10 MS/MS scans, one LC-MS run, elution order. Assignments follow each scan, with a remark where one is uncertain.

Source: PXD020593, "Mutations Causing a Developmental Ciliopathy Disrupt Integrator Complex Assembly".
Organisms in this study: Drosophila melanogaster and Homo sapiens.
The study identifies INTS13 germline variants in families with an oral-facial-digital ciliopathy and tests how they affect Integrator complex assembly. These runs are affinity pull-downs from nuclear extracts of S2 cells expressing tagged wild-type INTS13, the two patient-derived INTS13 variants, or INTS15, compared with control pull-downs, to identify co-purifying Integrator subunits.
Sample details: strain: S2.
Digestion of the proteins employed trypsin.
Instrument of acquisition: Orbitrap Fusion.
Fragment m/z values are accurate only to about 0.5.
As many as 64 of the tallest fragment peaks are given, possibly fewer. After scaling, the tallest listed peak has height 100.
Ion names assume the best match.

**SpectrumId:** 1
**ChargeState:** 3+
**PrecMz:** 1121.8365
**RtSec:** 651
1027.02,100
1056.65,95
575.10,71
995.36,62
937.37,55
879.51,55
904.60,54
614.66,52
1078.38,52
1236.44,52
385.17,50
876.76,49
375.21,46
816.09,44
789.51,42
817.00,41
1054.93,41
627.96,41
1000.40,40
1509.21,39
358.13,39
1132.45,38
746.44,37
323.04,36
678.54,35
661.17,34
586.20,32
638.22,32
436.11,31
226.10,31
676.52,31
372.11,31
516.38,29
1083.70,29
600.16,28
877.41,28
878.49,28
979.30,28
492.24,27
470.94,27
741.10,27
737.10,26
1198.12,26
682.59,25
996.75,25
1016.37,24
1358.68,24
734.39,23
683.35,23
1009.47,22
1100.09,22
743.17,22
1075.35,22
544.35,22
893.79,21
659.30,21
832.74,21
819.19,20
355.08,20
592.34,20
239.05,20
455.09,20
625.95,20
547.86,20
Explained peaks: 516.38 is y5-NH3+, 586.20 is b6+, 614.66 is b11++, 659.30 is y7-H2O+, 734.39 is y8+, 743.17 is b13++, 832.74 is y20++, 1000.40 is b20++, 1078.38 is y12+, 1132.45 is y26++, 1236.44 is y14+
Possible sequences: {"LAGDQTEEQKQQQGSAGGN[Deamidated]AAGSAAEGSGSGNASNK": "45%", "LAGDQTEEQKQQQ[Deamidated]GSAGGNAAGSAAEGSGSGNASNK": "15%", "LAGDQTEEQKQQ[Deamidated]QGSAGGNAAGSAAEGSGSGNASNK": "10%", "LAGDQTEEQKQ[Deamidated]QQGSAGGNAAGSAAEGSGSGNASNK": "10%", "other": "20%"}
Measured neutral mass: 3362.488 Da

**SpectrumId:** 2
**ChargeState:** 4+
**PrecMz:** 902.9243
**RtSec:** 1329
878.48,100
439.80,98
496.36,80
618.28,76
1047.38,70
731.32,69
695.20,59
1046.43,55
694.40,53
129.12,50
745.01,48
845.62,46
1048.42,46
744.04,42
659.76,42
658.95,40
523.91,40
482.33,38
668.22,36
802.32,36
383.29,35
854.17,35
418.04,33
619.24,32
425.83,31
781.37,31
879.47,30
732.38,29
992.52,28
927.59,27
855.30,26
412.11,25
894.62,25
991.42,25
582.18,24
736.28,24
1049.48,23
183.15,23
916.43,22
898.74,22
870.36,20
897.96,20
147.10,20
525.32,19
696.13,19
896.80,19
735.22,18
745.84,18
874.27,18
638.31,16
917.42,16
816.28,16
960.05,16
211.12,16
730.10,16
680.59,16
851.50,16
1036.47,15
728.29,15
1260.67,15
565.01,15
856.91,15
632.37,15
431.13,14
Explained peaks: 129.12 is b2++, 147.10 is y1+, 383.29 is b8++, 418.04 is y4+, 439.80 is b9++, 482.33 is b5+, 496.36 is b10++, 582.18 is b13++, 618.28 is y6+, 619.24 is y6+ 13C, 632.37 is b14++, 638.31 is y12++, 668.22 is b7+, 731.32 is y7+, 732.38 is y7+ 13C, 802.32 is y8+, 816.28 is y22+++, 878.48 is p-H3PO4++++, 916.43 is y9+, 917.42 is y9+ 13C, 960.05 is b28+++, 991.42 is b10+, 1046.43 is y19++ or b21-H3PO4++, 1260.67 is y25-H3PO4++
Possible sequences: {"KKPGAGEPLIGGGTSS[Phospho]YQHDEGSDDENAISLSAIK": "40%", "KKPGAGEPLIGGGTS[Phospho]SYQHDEGSDDENAISLSAIK": "35%", "KKPGAGEPLIGGGTSSYQHDEGS[Phospho]DDENAISLSAIK": "10%", "KKPGAGEPLIGGGT[Phospho]SSYQHDEGSDDENAISLSAIK": "5%"}
From protein: Another transcription unit protein (Atu, Q94546) | Species: Drosophila melanogaster | Measured neutral mass: 3607.668 Da

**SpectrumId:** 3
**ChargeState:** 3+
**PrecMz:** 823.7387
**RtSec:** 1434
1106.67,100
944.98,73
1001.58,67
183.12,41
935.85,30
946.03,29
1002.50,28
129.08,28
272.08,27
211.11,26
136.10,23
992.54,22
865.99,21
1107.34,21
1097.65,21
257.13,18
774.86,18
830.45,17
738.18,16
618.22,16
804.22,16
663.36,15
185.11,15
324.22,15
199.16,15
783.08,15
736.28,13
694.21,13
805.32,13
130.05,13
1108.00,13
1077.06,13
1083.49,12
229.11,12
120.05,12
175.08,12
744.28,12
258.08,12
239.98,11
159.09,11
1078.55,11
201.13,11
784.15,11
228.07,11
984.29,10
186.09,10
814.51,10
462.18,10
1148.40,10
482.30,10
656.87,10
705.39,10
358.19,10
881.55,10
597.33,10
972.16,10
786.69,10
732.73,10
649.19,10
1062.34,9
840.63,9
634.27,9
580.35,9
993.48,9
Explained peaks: 129.08 is b2+, 159.09 is imm(W), 175.08 is y1+, 228.07 is y2-H2O+, 229.11 is a3+ or y2-NH3+, 239.98 is b3-NH3+, 257.13 is b3+, 462.18 is y4+, 580.35 is b6+, 618.22 is y6+, 694.21 is y12++, 738.18 is b8+ or y21+++, 786.69 is y14++, 804.22 is y7+, 830.45 is y15++, 865.99 is y16++, 944.98 is y18++, 1001.58 is y19++, 1106.67 is y21++, 1148.40 is y10+
Possible sequences: {"AGQPIIGTASADHTAC[Carbamidomethyl]IWGVESAR as its M+1 isotope": "99%"}
Elemental formula: C105H166N32O35S | Theoretical neutral mass: 2467.1914 Da | Backbone bonds with an ion: 13 of 23 | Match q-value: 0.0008 | From protein: WD repeat-containing protein 37 (Wdr37, Q9VE73) | Species: Drosophila melanogaster | Measured neutral mass: 2468.194 Da (M+1 peak) | Order not fixed by the main ion series: A1-G2, P4-I5, G7-T8, A11-D12, H13-T14, A15-I17, G19-V20, E21-A23

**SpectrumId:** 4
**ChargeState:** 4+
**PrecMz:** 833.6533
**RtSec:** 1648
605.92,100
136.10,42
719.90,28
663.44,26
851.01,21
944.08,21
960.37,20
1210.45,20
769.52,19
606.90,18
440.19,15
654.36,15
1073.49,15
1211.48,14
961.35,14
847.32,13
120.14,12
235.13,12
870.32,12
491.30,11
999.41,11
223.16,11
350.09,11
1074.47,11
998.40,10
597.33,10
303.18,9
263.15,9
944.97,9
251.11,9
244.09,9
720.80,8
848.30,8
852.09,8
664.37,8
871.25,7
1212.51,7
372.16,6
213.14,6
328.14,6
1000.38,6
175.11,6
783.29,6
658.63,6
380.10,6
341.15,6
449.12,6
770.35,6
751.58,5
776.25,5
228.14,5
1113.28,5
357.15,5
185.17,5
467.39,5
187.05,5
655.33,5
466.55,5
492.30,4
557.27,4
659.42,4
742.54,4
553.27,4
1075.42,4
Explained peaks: 120.14 is imm(F), 136.10 is imm(Y), 175.11 is y1+, 235.13 is b4++, 251.11 is b2+, 303.18 is y2+, 380.10 is b3-H2O+, 440.19 is y3+, 553.27 is y4+, 557.27 is y9++, 605.92 is y10++, 654.36 is y5+, 655.33 is y5+ 13C, 663.44 is y11++, 719.90 is y12++, 769.52 is y13++, 776.25 is b7+, 783.29 is y6+, 847.32 is b8+, 848.30 is b8+ 13C, 851.01 is y14++, 870.32 is y7+, 871.25 is y7+ 13C, 944.08 is y16++, 960.37 is b9+, 961.35 is b9+ 13C, 998.40 is y8+, 999.41 is y17-NH3++ or y17-H2O++, 1073.49 is b10+, 1074.47 is b10+ 13C, 1210.45 is y10+, 1211.48 is y10+ 13C
Possible sequences: {"YSFAAVHAIIN[Deamidated]EQGEYVLDPDQSETLHQR": "65%", "YSFAAVHAIINEQ[Deamidated]GEYVLDPDQSETLHQR": "15%", "YSFAAVHAIINEQGEYVLDPDQSETLHQR as its M+1 isotope": "15%"}
From protein: GM01970p (Rrp46, Q95TW1) | Species: Drosophila melanogaster | Measured neutral mass: 3330.584 Da

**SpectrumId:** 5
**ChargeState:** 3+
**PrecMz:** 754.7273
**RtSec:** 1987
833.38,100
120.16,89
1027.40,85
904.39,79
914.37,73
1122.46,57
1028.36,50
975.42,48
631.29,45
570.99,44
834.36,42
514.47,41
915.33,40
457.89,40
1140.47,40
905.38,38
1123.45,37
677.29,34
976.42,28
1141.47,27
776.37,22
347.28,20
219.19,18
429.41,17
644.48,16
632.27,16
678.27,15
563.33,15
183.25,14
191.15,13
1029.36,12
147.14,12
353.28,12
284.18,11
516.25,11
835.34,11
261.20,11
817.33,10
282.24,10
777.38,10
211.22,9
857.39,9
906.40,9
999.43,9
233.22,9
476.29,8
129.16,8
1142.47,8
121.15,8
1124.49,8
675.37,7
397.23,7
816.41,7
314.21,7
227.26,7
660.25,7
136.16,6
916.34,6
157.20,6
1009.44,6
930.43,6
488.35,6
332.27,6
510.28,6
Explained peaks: 120.16 is imm(F), 136.16 is imm(Y), 147.14 is y1+, 211.22 is b2+, 282.24 is y5++ or b3+, 347.28 is y3+, 353.28 is b4+, 476.29 is y4+, 516.25 is b5+, 563.33 is y5+, 570.99 is b11++, 631.29 is b6+, 632.27 is b6+ 13C, 644.48 is b12++, 660.25 is y6-NH3+, 675.37 is y13++, 677.29 is y6+, 678.27 is y6+ 13C, 776.37 is y7+, 777.38 is y7+ 13C, 833.38 is y8+, 834.36 is y8+ 13C, 857.39 is b8+, 904.39 is y9+, 905.38 is y9+ 13C, 914.37 is b9+, 915.33 is b9+ 13C, 975.42 is y10+, 976.42 is y10+ 13C, 999.43 is a10+, 1009.44 is b10-H2O+, 1027.40 is b10+, 1028.36 is b10+ 13C, 1122.46 is y11+, 1123.45 is y11+ 13C, 1140.47 is b11+, 1141.47 is b11+ 13C
Possible sequences: {"PIAAYDPEGLIFAAGVNSESIK": "99%"}
Elemental formula: C103H160N24O33 | Theoretical neutral mass: 2261.1580 Da | Backbone bonds with an ion: 17 of 21 | From protein: WD repeat-containing protein 82 (Wdr82, Q9VLN1) | Species: Drosophila melanogaster | Measured neutral mass: 2261.160 Da | Order not fixed by the main ion series: P1-I2, P7-E8, S20-I21

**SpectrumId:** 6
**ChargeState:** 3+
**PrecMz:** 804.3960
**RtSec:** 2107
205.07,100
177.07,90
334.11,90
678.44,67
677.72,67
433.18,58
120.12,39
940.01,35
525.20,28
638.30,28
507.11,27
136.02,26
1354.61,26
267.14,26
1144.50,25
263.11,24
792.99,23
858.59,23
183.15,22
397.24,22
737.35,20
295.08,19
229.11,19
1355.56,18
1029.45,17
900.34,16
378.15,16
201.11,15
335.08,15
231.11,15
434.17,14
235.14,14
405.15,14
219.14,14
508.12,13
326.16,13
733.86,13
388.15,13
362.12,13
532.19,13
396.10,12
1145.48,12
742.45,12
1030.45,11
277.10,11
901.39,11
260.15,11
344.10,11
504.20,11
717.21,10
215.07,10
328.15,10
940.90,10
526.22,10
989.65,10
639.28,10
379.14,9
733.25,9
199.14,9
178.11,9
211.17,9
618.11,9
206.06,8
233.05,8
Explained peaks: 120.12 is imm(F), 136.02 is imm(Y), 177.07 is a2+, 199.14 is y3++, 205.07 is b2+, 260.15 is y2+, 263.11 is y4++, 334.11 is b3+, 397.24 is y3+, 405.15 is a4+, 433.18 is b4+, 434.17 is b4+ 13C, 504.20 is a5+, 525.20 is y4+, 526.22 is y4+ 13C, 532.19 is b5+, 638.30 is y5+, 639.28 is y5+ 13C, 677.72 is y11++, 737.35 is y6+, 742.45 is y12++, 792.99 is y13++, 858.59 is y14++, 900.34 is y7+, 901.39 is y7+ 13C, 940.01 is y15++, 989.65 is y16++, 1029.45 is y8+, 1030.45 is y8+ 13C, 1144.50 is y9+, 1145.48 is y9+ 13C, 1354.61 is y11+, 1355.56 is y11+ 13C
Possible sequences: {"GFEVVYMTEPIDEYVIQHLK as its M+1 isotope": "85%", "other": "15%"}
Elemental formula: C112H168N24O33S | Theoretical neutral mass: 2409.1926 Da | Backbone bonds with an ion: 16 of 19 | From protein: Heat shock protein 83 (Hsp83, P02828) | Species: Drosophila melanogaster | Measured neutral mass: 2410.166 Da (M+1 peak) | Order not fixed by the main ion series: G1-F2, P10-I11, L19-K20

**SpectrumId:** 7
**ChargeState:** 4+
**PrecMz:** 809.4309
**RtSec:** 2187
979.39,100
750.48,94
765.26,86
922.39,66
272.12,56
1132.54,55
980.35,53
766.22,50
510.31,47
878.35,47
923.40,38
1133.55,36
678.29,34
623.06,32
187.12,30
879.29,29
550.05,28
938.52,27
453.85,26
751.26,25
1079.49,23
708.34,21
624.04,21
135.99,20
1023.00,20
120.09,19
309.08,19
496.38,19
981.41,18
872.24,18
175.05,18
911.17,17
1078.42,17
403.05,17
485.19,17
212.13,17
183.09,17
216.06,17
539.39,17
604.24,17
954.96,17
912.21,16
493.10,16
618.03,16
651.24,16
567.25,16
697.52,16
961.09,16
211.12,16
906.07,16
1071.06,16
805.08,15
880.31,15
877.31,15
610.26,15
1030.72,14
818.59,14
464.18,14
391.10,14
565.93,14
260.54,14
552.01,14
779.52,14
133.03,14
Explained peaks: 120.09 is imm(F), 175.05 is y1+, 272.12 is y2+, 403.05 is y3+, 485.19 is b4+, 510.31 is b9++, 550.05 is y4+, 678.29 is y5+, 750.48 is y13++, 765.26 is y6+, 766.22 is y6+ 13C, 878.35 is y7+, 879.29 is y7+ 13C, 922.39 is b8+, 923.40 is b8+ 13C, 979.39 is y8+, 980.35 is y8+ 13C, 1078.42 is y9+, 1132.54 is b10+, 1133.55 is b10+ 13C
Possible sequences: {"IFSHPNILPIIGAC[Carbamidomethyl]NSPPNLVTISQFMPR as its M+1 isotope": "95%"}
Elemental formula: C147H233N39O39S2 | Theoretical neutral mass: 3232.6889 Da | Backbone bonds with an ion: 14 of 28 | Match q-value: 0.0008 | From protein: Integrin-linked kinase (Ilk, Q9NHC7) | Species: Drosophila melanogaster | Measured neutral mass: 3233.694 Da (M+1 peak) | Order not fixed by the main ion series: I1-H4, P5-L8, I11-S16, P17-L20

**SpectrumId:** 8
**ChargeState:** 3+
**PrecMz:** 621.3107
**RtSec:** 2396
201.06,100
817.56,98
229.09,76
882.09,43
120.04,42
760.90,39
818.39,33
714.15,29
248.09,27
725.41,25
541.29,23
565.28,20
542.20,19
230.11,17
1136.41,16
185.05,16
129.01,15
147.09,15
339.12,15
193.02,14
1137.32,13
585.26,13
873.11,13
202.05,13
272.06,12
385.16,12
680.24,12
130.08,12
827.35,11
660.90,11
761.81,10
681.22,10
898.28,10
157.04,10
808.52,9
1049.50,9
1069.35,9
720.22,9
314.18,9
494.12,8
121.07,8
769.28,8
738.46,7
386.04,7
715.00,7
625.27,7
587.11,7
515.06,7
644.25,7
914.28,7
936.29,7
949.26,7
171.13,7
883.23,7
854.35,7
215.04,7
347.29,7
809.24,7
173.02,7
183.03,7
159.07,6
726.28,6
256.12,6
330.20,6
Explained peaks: 120.04 is imm(F), 129.01 is y1-H2O+, 147.09 is y1+, 201.06 is a2+, 229.09 is b2+, 248.09 is y2+, 314.18 is a3+, 330.20 is y3-NH3+, 347.29 is y3+, 385.16 is a4+, 494.12 is y4+, 565.28 is y5+, 585.26 is a6+, 625.27 is y11++, 660.90 is y12++, 680.24 is y6+, 725.41 is y13++, 760.90 is y14++, 817.56 is y15++, 827.35 is y7+, 873.11 is y16-H2O++, 882.09 is y16++, 914.28 is y8+, 1136.41 is y10+, 1137.32 is y10+ 13C
Possible sequences: {"VELAEAIAESFDAFVTK with a sodium ion in place of a proton (+21.982 Da); the site is not settled": "90%"}
From protein: Integrator complex subunit 3 (IntS3, Q7PLS8) | Species: Drosophila melanogaster | Measured neutral mass: 1860.910 Da

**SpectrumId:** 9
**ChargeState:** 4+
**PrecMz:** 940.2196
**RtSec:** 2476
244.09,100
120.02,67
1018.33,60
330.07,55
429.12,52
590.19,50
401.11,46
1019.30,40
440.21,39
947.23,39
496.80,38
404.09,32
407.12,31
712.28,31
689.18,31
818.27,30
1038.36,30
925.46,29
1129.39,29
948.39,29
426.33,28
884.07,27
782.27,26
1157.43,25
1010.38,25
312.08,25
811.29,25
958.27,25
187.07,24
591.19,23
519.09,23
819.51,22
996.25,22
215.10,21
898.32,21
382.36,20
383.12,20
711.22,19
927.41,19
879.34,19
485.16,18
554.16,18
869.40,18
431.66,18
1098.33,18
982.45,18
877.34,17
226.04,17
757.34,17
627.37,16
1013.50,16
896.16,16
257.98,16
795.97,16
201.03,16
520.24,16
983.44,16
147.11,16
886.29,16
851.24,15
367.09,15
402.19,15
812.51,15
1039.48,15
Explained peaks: 120.02 is imm(F), 147.11 is y1+, 187.07 is a2+, 215.10 is b2+, 226.04 is y2-H2O+, 244.09 is y2+, 312.08 is b3-H2O+, 330.07 is b3+, 404.09 is y3+, 429.12 is b4+, 519.09 is y4+, 590.19 is y5+, 591.19 is y5+ 13C, 689.18 is y6+, 712.28 is b7+, 811.29 is b8+, 818.27 is y7+, 925.46 is b10+, 947.23 is y8+, 948.39 is y8+ 13C, 1018.33 is y9+, 1019.30 is y9+ 13C, 1038.36 is b11+, 1039.48 is b11+ 13C
Possible sequences: {"ITDVPADVGGLFVTELNLNQNQISSLAEEVADC[Carbamidomethyl]PK as its M+1 isotope": "30%", "ITDVPADVGGLFVTELN[Deamidated]LNQNQISSLAEEVADC[Carbamidomethyl]PK": "15%", "ITDVPADVGGLFVTELNLNQN[Deamidated]QISSLAEEVADC[Carbamidomethyl]PK": "15%", "ITDVPADVGGLFVTELNLN[Deamidated]QNQISSLAEEVADC[Carbamidomethyl]PK": "15%", "other": "25%"}
Measured neutral mass: 3756.849 Da (M+1 peak)

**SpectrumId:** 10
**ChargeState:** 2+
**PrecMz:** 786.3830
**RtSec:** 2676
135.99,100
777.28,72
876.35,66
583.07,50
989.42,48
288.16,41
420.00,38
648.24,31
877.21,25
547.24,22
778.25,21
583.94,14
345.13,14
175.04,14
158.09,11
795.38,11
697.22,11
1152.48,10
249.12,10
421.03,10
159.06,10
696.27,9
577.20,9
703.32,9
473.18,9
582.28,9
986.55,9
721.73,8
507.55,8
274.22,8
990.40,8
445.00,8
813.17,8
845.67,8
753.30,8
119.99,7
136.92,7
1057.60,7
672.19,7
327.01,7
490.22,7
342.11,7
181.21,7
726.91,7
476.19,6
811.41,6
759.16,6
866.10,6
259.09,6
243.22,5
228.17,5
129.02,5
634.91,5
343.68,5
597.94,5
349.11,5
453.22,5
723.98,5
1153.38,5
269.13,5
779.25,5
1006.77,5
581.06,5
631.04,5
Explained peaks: 135.99 is imm(Y), 158.09 is y1-NH3+, 175.04 is y1+, 274.22 is y2+, 345.13 is y3+, 420.00 is b3+, 421.03 is b3+ 13C, 476.19 is y4+, 547.24 is y5+, 577.20 is y10++, 583.07 is b4+, 583.94 is b4+ 13C, 648.24 is y6+, 696.27 is b5+, 795.38 is b6+, 876.35 is y8+, 877.21 is y8+ 13C, 989.42 is y9+, 990.40 is y9+ 13C, 1152.48 is y10+, 1153.38 is y10+ 13C
Possible sequences: {"C[Pyro-carbamidomethyl]LYYLVETAMAVR": "70%", "other": "30%"}
Measured neutral mass: 1570.751 Da